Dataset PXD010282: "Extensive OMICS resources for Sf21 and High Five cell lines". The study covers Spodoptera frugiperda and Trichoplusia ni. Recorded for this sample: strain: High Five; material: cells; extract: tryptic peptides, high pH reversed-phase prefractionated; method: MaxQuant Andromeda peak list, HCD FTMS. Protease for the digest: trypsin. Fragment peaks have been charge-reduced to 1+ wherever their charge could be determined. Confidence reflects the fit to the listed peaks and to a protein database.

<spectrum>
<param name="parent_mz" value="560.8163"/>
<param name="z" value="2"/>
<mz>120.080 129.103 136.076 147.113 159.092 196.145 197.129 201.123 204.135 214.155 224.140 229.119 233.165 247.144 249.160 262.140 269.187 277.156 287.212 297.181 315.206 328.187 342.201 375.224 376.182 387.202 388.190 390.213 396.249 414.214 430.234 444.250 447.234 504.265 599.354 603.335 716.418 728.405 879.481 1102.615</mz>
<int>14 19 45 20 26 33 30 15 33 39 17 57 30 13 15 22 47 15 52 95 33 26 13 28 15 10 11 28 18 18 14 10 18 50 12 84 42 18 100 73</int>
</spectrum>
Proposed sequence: QIYIVELDK
ID confidence: 99%
PTMs: none
Error: +0.4 ppm
Intensity explained: 41%
Cleavages seen: 7 of 8
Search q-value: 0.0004
From protein: Uncharacterized protein LOC113504426 (LOC113504426, A0A7E5WQR9)
Protein positions: 241-249
Species: Trichoplusia ni
Stretches of unproven order: Q1-I2
Assignments:
129.103 y1-H2O
136.076 imm Y
147.113 y1
214.155 a2
224.140 b2-H2O
262.140 y2
342.201 internal-IVE
375.224 y3
387.202 b3-H2O
388.190 b3-NH3
504.265 y4
599.354 b5-H2O
603.335 y5
716.418 y6
879.481 y7